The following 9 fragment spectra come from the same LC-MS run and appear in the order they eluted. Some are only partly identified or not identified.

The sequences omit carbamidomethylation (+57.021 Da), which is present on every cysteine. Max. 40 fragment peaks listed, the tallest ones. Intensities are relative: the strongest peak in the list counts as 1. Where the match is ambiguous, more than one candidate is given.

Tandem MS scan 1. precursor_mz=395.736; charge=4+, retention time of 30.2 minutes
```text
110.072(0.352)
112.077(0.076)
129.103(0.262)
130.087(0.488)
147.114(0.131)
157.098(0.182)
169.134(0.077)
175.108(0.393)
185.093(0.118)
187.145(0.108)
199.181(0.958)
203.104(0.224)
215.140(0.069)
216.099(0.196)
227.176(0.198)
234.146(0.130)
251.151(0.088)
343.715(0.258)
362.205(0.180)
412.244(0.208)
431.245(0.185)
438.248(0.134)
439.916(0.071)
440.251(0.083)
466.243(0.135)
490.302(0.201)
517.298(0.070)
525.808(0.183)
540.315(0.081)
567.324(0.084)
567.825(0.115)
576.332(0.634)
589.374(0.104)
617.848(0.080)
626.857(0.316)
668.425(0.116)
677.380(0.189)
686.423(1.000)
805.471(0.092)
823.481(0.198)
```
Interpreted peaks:
y3: 362.205
y4: 490.302
y5: 589.374
y6: 686.423
y6²⁺: 343.715
y7: 823.481
y7²⁺: 412.244
y9²⁺: 525.808
y10²⁺: 576.332
y11²⁺: 626.857
y12²⁺: 677.380
b2: 227.176
y9-NH3²⁺: 517.298
y10-H2O²⁺: 567.324
y10-NH3²⁺: 567.825
y11-H2O²⁺: 617.848
a2: 199.181
int. TT-CO: 175.108
int. TT-H2O: 185.093
int. IT-CO: 187.145
int. TT: 203.104
int. IT: 215.140
int. LH: 251.151
immonium H: 110.072
Potential peptides:
* IITTTNLHPVKIVM - 99%
Molecular formula: C72H126N18O19S
Bonds covered: 9 of 13
Neutral mass: 1578.915 Da

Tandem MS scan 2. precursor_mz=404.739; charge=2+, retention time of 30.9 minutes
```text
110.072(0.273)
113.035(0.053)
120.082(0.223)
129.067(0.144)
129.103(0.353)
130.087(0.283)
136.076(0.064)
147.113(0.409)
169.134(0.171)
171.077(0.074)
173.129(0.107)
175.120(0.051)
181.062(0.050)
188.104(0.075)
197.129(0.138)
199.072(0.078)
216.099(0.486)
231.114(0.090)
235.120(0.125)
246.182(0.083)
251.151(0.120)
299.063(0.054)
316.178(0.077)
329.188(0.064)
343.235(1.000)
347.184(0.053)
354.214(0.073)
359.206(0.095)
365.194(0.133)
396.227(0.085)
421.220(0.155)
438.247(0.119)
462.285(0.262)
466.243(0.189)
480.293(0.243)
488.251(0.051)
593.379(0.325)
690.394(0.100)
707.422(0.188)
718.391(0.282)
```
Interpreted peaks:
y1: 147.113
y2: 246.182
y3: 343.235
y4: 480.293
y5: 593.379
y6: 707.422
y6²⁺: 354.214
b2: 216.099
b4: 466.243
y1-H2O: 129.103
y1-NH3: 130.087
y4-H2O: 462.285
y6-NH3: 690.394
b2-NH3: 199.072
a2: 188.104
a4: 438.247
precursor-NH3²⁺: 396.227
int. PV-CO: 169.134
int. PV: 197.129
int. HP: 235.120
int. LH: 251.151
int. NLH: 365.194
immonium H: 110.072
Potential peptides:
* TNLHPVK - 99%
Molecular formula: C36H61N11O10
Bonds covered: 6 of 6
Neutral mass: 807.463 Da

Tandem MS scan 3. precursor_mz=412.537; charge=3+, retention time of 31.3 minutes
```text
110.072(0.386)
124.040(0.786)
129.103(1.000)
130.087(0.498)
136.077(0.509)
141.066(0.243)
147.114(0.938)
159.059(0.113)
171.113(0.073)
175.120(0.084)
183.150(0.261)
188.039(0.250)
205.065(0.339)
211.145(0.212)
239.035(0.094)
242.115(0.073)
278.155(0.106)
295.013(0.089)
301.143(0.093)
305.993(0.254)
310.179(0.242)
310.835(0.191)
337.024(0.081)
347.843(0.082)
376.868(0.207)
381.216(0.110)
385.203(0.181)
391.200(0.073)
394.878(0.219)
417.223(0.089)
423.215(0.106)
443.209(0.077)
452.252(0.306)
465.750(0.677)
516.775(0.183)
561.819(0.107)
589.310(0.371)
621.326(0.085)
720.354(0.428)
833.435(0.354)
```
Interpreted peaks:
y1: 147.114
y2: 310.179
y3: 381.216
y4: 452.252
y5: 589.310
y6: 720.354
y7: 833.435
y7²⁺: 417.223
y8²⁺: 465.750
y8³⁺: 310.835
b2: 205.065
y1-H2O: 129.103
y1-NH3: 130.087
b2-CH4SO: 141.066
b3-CH4SO: 242.115
int. PL-CO: 183.150
int. PL: 211.145
int. HAAY: 443.209
int. PLMHAA: 621.326
immonium H: 110.072
immonium Y: 136.077
Potential peptides:
* GM[+15.9949]TPLMHAAYK - 99%
Molecular formula: C54H86N14O15S2
Bonds covered: 9 of 10
Neutral mass: 1234.589 Da

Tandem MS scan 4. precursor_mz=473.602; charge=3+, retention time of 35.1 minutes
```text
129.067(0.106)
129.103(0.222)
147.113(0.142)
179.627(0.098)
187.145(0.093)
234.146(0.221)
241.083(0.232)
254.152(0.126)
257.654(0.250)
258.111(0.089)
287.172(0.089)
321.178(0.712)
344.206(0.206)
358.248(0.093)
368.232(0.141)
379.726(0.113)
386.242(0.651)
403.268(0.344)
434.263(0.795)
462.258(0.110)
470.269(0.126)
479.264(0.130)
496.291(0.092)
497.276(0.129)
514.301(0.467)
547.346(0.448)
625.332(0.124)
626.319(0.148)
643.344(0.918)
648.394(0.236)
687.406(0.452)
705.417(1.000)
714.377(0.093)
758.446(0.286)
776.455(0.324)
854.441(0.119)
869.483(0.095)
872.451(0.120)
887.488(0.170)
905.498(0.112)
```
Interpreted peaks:
y1: 147.113
y2: 234.146
y3: 321.178
y4: 434.263
y5: 547.346
y6: 648.394
y7: 705.417
y8: 776.455
y9: 905.498
b3: 287.172
b4: 386.242
b5: 514.301
b5²⁺: 257.654
b6: 643.344
b7: 714.377
b9: 872.451
y1-H2O: 129.103
y7-H2O: 687.406
y7-H2O²⁺: 344.206
y8-H2O: 758.446
y8-H2O²⁺: 379.726
y9-H2O: 887.488
b4-H2O: 368.232
b5-H2O: 496.291
b5-NH3: 497.276
b6-H2O: 625.332
b6-NH3: 626.319
b9-H2O: 854.441
a4: 358.248
int. AG: 129.067
int. QE: 258.111
Potential peptides:
* KGTVQEAGTLLSSK - 99%
Molecular formula: C60H107N17O22
Bonds covered: 11 of 13
Neutral mass: 1417.784 Da

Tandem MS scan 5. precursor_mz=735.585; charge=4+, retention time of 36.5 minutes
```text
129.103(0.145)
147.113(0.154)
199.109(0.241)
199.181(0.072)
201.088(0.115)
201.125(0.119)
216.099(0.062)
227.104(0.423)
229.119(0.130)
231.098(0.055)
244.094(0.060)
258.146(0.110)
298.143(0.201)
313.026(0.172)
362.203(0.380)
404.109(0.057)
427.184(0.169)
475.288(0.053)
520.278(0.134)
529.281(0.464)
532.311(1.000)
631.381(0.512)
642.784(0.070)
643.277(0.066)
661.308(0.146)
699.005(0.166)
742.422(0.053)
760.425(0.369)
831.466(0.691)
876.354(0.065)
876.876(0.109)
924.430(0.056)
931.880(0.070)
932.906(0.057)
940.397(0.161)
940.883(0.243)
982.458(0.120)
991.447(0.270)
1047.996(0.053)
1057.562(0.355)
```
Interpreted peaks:
y1: 147.113
y3: 362.203
y4: 475.288
y5: 532.311
y6: 631.381
y7: 760.425
y8: 831.466
y10: 1057.562
y10²⁺: 529.281
y1-H2O: 129.103
y2-NH3: 258.146
y7-H2O: 742.422
y10-H2O²⁺: 520.278
b9-H2O: 991.447
b16-H2O²⁺: 932.906
int. PE-CO: 199.109
int. EA: 201.088
int. IS: 201.125
int. SQ: 216.099
int. PE: 227.104
int. LD: 229.119
int. NE: 244.094
int. PEA: 298.143
int. PEAE: 427.184
Potential peptides:
* [+43.0058]-N[+0.9840]HGKLDVNSNCVNEEQPEAEVGISQK - 30%
* [+43.0058]-NHGKLDVN[+0.9840]SNCVNEEQPEAEVGISQK - 15%
* [+43.0058]-NHGKLDVNSNCVN[+0.9840]EEQPEAEVGISQK - 15%
* [+43.0058]-NHGKLDVNSN[+0.9840]CVNEEQPEAEVGISQK - 15%
These differ only in where the modification sits.
Neutral mass: 2938.311 Da

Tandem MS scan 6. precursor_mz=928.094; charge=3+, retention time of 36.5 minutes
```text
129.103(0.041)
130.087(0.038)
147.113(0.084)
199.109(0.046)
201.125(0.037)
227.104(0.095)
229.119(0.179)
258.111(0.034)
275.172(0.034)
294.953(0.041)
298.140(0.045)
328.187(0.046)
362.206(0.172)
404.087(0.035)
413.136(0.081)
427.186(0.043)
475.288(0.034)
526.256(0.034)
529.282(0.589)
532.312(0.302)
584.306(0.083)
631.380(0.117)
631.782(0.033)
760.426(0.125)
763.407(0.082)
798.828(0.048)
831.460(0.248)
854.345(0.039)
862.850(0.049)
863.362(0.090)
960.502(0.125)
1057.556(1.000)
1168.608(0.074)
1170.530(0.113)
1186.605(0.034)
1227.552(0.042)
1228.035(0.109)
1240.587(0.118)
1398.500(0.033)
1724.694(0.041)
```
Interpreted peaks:
y1: 147.113
y2: 275.172
y3: 362.206
y4: 475.288
y5: 532.312
y6: 631.380
y7: 760.426
y8: 831.460
y9: 960.502
y10: 1057.556
y10²⁺: 529.282
y11: 1186.605
y1-H2O: 129.103
y1-NH3: 130.087
int. Q[+0.9840]P-CO: 199.109
int. IS: 201.125
int. Q[+0.9840]P: 227.104
int. LD: 229.119
int. PEA: 298.140
int. LDV: 328.187
int. Q[+0.9840]PEA: 427.186
int. PEAEV: 526.256
Potential peptides:
* HGKLDVNSNCVNEEQ[+0.9840]PEAEVGISQK - 60%
* HGKLDVNSNCVNEEQPEAEVGISQK via the M+1 peak - 10%
* HGKLDVNSNCVN[+0.9840]EEQPEAEVGISQK - 5%
* HGKLDVN[+0.9840]SNCVNEEQPEAEVGISQK - 5%
Neutral mass: 2781.260 Da

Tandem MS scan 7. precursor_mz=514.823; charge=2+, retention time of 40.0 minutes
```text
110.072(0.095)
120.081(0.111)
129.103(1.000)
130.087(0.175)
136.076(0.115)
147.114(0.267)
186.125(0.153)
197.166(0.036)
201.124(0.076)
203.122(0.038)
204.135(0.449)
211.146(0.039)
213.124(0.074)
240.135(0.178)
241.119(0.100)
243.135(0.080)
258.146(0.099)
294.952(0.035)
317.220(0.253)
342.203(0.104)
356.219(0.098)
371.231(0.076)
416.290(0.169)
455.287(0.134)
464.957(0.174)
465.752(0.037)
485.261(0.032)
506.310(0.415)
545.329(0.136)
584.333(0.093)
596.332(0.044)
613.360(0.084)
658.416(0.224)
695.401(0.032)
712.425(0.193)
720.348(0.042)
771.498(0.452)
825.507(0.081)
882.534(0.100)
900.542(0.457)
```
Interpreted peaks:
y1: 147.114
y2: 204.135
y3: 317.220
y4: 416.290
y5: 545.329
y6: 658.416
y7: 771.498
y8: 900.542
b2: 258.146
b3: 371.231
b5: 613.360
b6: 712.425
b7: 825.507
b8: 882.534
y1-H2O: 129.103
y1-NH3: 130.087
y2-H2O: 186.125
b2-H2O: 240.135
b2-NH3: 241.119
b5-NH3: 596.332
b6-NH3: 695.401
precursor-NH3²⁺: 506.310
int. EL: 243.135
int. LEV: 342.203
int. ELL: 356.219
int. LLEV: 455.287
int. ELLE: 485.261
Potential peptides:
* KELLEVIGK - 99%
Molecular formula: C47H85N11O14
Bonds covered: 8 of 8
Neutral mass: 1027.631 Da

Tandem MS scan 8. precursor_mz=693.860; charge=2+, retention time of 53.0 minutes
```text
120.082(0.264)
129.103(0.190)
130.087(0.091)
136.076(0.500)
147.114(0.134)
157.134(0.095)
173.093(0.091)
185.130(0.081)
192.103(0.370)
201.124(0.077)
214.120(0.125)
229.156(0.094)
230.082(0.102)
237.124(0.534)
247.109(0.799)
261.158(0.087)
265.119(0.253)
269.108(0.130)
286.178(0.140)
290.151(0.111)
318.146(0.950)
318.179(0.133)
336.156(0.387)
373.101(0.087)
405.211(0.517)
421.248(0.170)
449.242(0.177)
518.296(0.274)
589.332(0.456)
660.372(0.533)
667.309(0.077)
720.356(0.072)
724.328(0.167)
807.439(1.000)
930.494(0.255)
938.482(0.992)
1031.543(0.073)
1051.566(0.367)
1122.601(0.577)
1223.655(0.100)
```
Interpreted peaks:
y1: 147.114
y2: 261.158
y3: 318.179
y4: 405.211
y5: 518.296
y6: 589.332
y7: 660.372
y8: 807.439
y9: 938.482
y10: 1051.566
y11: 1122.601
y12: 1223.655
b2: 265.119
b3: 336.156
b4: 449.242
y1-H2O: 129.103
y1-NH3: 130.087
b2-H2O: 247.109
b3-H2O: 318.146
a2: 237.124
a4: 421.248
int. AL-CO: 157.134
int. TA: 173.093
int. AL: 185.130
int. LS: 201.124
int. TAL: 286.178
int. FAA: 290.151
immonium F: 120.082
immonium Y: 136.076
Potential peptides:
* YTALMFAALSGNK - 99%
Molecular formula: C63H99N15O18S
Bonds covered: 12 of 12
Neutral mass: 1385.705 Da

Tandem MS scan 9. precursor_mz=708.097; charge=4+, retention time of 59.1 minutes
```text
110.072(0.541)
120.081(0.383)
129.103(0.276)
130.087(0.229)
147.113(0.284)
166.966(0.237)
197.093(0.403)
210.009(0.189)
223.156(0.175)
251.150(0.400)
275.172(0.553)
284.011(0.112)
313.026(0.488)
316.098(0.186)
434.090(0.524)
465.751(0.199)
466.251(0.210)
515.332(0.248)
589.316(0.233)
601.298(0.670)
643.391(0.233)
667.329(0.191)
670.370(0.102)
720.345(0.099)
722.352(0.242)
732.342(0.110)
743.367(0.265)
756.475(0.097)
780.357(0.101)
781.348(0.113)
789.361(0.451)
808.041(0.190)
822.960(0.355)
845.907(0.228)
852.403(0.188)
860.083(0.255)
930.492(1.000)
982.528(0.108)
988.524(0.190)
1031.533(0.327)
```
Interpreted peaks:
y1: 147.113
y8: 930.492
y8²⁺: 465.751
y9: 1031.533
b2: 251.150
b19³⁺: 743.367
y1-H2O: 129.103
y1-NH3: 130.087
a2: 223.156
immonium H: 110.072
y8²⁺ iso1: 466.251
Potential peptides:
* HLTYSDN[+0.9840]RLAVRCNPTVDNIDINK - 25%
* HLTYSDNRLAVRCN[+0.9840]PTVDNIDINK - 20%
* HLTYSDNRLAVRCNPTVDNIDINK via the M+1 peak - 10%
Neutral mass: 2828.359 Da

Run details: The sample was prepared from Homo sapiens. Fragmentation type: HCD.